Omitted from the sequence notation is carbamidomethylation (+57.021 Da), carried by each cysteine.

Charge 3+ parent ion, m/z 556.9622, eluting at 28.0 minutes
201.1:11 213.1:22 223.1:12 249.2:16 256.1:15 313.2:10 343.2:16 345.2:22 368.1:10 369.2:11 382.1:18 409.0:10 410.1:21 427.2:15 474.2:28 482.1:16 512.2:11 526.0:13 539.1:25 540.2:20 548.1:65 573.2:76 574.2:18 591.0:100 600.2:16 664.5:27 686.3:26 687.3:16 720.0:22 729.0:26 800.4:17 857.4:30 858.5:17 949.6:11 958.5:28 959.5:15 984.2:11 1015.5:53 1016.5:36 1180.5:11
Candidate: VIEFPNSSK[Butyryl]DIHGR
Confidence in the match: 0.35
Peak labels:
201.1 11 n/a
213.1 22 b2
223.1 12 n/a
249.2 16 n/a
256.1 15 n/a
313.2 10 n/a
343.2 16 n/a
345.2 22 n/a
368.1 10 n/a
369.2 11 y3
382.1 18 n/a
409.0 10 n/a
410.1 21 n/a
427.2 15 n/a
474.2 28 n/a
482.1 16 y4
512.2 11 n/a
526.0 13 n/a
539.1 25 n/a
540.2 20 n/a
548.1 65 n/a
573.2 76 n/a
574.2 18 n/a
591.0 100 y10^2
600.2 16 n/a
664.5 27 y11^2
686.3 26 n/a
687.3 16 n/a
720.0 22 n/a
729.0 26 y12^2
800.4 17 n/a
857.4 30 n/a
858.5 17 n/a
949.6 11 n/a
958.5 28 n/a
959.5 15 n/a
984.2 11 n/a
1015.5 53 n/a
1016.5 36 n/a
1180.5 11 y10

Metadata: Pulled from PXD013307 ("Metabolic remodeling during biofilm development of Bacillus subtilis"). Sample: Bacillus subtilis subsp. subtilis NCIB 3610 = ATCC 6051 = DSM 10. Proteins were digested with trypsin. Tandem mass spectra were obtained by HCD. Fragments were measured at unit resolution, so match them within 0.5 m/z.